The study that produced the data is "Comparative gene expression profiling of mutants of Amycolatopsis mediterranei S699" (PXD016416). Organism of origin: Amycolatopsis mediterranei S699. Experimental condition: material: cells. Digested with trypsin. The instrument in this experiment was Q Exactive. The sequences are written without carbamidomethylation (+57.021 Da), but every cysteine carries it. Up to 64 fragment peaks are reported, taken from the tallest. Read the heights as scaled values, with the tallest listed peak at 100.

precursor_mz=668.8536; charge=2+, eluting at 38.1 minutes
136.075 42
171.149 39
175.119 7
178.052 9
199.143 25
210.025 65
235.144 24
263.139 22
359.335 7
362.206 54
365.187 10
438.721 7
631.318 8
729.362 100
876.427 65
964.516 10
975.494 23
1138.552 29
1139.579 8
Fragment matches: 136.075 -> imm Y | 171.149 -> a2 | 175.119 -> y1 | 199.143 -> b2 | 235.144 -> internal VY-CO | 263.139 -> internal VY | 362.206 -> b3 | 365.187 -> y7^2+ | 438.721 -> y8^2+ | 729.362 -> y7 | 876.427 -> y8 | 975.494 -> y9 | 1138.552 -> y10
Putative IDs:
- VVYVFPGQGSQR, high, 90%
Elemental formula: C61H93N17O17
Monoisotopic mass: 1335.6935 Da
Bonds covered: 5 of 11
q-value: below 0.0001
Source protein: 6-deoxyerythronolide-B synthase (RAM_03175, A0A9R0NRA2)
Species: Amycolatopsis mediterranei
Measured neutral mass: 1335.693 Da